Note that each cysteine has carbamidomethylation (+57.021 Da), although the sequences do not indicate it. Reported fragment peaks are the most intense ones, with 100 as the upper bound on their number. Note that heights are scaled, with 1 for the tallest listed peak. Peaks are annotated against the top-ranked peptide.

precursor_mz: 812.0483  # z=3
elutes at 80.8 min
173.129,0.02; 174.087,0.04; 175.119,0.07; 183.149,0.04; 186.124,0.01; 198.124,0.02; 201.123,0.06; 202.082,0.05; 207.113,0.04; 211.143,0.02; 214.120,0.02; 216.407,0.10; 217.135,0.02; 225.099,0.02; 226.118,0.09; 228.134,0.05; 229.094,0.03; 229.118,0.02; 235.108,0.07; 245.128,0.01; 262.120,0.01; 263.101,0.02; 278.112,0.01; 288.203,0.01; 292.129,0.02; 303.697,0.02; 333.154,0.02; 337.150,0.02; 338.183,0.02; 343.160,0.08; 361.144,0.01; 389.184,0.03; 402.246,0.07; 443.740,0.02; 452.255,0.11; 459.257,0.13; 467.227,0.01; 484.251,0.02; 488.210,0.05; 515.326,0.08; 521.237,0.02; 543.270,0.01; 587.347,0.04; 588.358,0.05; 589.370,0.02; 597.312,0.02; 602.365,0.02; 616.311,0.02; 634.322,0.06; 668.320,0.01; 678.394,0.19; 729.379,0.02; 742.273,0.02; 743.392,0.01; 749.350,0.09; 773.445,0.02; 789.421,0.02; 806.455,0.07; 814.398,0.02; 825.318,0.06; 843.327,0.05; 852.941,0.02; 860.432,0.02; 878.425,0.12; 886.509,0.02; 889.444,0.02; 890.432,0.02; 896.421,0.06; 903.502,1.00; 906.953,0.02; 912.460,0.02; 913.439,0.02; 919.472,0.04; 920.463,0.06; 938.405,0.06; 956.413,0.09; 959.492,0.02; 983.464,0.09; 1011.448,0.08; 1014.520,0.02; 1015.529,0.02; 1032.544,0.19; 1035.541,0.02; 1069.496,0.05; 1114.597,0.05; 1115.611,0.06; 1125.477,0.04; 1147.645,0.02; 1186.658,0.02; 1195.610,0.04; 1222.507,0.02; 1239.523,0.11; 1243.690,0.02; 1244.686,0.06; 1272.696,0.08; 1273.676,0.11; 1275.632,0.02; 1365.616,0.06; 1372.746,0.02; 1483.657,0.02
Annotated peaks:
internal-SI-CO: 173.129
y1: 175.119
b2-H2O: 198.124
internal-SI: 201.123
internal-PQ: 226.118
internal-IN: 228.134
internal-NN: 229.094
internal-ID: 229.118
internal-DF-CO: 235.108
internal-DF: 263.101
internal-NY: 278.112
y2: 288.203
internal-QY: 292.129
internal-PQY: 389.184
y3: 402.246
y7-NH3(2+): 443.740
y7(2+): 452.255
y4: 515.326
b5: 521.237
b6-H2O: 616.311
b6: 634.322
y5: 678.394
b7: 749.350
y6-NH3: 789.421
y6: 806.455
b8: 896.421
y7: 903.502
b9: 1011.448
y8-NH3: 1015.529
y8: 1032.544
b10: 1125.477
y9: 1195.610
b11-NH3: 1222.507
b11: 1239.523
Candidates:
1. KSSMSIDFDNNYEPQYINIR | 99%
PTMs: none | Formula: C106H160N28O36S | Calculated mass: 2433.1271 Da | Mass error: -1.6 ppm | Share of listed intensity explained: 54% | Protein's organism: Streptococcus mutans | Neutral mass: 2433.123 Da | Residues whose order the peaks leave open: K1-S5

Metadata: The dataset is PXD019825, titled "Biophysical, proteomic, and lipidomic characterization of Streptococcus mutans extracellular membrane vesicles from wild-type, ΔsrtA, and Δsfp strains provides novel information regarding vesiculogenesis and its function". This one is from Streptococcus mutans serotype C. The sample: material: cytoplasmic membrane; medium: Terleckyj defined medium; genotype: srtA deletion. The digestion used trypsin. The instrument in this experiment was Q Exactive HF.